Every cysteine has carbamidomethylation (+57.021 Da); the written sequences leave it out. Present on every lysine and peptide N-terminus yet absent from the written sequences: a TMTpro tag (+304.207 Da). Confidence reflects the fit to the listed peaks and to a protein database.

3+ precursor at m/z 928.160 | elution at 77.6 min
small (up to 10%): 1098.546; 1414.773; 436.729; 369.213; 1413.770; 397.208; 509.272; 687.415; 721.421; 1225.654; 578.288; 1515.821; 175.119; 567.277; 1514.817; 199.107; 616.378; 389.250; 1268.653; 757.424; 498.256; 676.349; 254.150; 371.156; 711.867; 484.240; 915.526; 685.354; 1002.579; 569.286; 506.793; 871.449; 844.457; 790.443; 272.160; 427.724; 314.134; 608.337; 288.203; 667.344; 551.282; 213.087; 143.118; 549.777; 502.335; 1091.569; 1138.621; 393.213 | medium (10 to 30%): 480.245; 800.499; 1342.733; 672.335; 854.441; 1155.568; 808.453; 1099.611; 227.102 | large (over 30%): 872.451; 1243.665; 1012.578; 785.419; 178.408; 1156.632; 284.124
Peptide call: GM(ox)YLSPEGLTAVSGSPDLANLTLR
Match probability: 99%
Share of listed intensity explained: 81%; Source protein: REST corepressor 2 (RCOR2, Q8IZ40); Position in protein: 262-285
Assigned peaks: y1 at 175.119; y2 at 288.203; y3 at 389.250; y4 at 502.335; y5 at 616.378; y6 at 687.415; y7 at 800.499; y8 at 915.526; y9 at 1012.578; y9(2+) at 506.793; y10 at 1099.611; y11 at 1156.632; y12 at 1243.665; y13 at 1342.733; y14 at 1413.770; y15 at 1514.817; b2 at 509.272; b3 at 672.335; b4 at 785.419; b5 at 872.451; b7 at 1098.546; b8 at 1155.568; b9 at 1268.653; y11-18 at 1138.621; y12-18 at 1225.654; b3-64 at 608.337; b4-64 at 721.421; b5-64 at 808.453; b5-18 at 854.441; b8-64 at 1091.569; a4 at 757.424; a5 at 844.457; PE-28 internal at 199.107; PD internal at 213.087; PE internal at 227.102; GLT-18 internal at 254.150; GLT internal at 272.160; PEG internal at 284.124; SPE internal at 314.134; SPEG internal at 371.156; PEGL internal at 397.208; PEGLT internal at 498.256; y14 13C at 1414.773; y15 13C at 1515.821

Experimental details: The specimen is from Homo sapiens. Protein cleavage by trypsin. Fragmentation was carried out by HCD, with Orbitrap Fusion Lumos as the instrument.